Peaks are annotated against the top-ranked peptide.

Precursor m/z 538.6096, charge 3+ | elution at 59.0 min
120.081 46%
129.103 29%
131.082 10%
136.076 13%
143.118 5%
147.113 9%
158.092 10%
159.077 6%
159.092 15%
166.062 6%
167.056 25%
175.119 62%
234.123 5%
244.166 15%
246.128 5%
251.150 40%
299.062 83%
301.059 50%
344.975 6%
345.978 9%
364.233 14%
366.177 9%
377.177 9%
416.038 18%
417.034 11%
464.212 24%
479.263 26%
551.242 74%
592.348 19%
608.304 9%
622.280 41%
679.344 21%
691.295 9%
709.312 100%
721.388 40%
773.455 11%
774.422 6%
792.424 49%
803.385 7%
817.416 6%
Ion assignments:
mz,ion
175.119,y1 +R
377.177,y3 +SD
464.212,y4 +S
551.242,y5 +S
622.280,y6 +A
709.312,y7 +S
251.150,b2 +IH
364.233,b3 +L
479.263,b4 +D
592.348,b5 +L
721.388,b6 +E
792.424,b7 +A
158.092,y1-NH3
691.295,y7-H2O
774.422,b7-H2O
131.082,SA-CO internal
159.077,SA internal
366.177,HLD internal
Sequences that fit:
  IHLDLEAISASSSDR (99%)
Modifications: none | Molecular formula: C67H112N20O26 | Monoisotopic mass: 1612.8057 Da | Explained intensity: 57% | Cleavages seen: 12 of 14 | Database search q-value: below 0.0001 | Observed mass: 1612.807 Da

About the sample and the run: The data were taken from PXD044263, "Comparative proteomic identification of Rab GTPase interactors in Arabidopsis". Derived from Arabidopsis thaliana. Conditions of this sample: strain: Col-0; material: roots; treatment: naphthyl acetic acid; dose: 5 µM; time: 3 days after treatment (17 days growth); medium: 0.3x Murashige and Skoog, 1% sucrose, liquid; extract: anti-GFP co-immunoprecipitation of crosslinked microsomes. Enzyme used for proteolysis: trypsin. The instrument in this experiment was Q Exactive.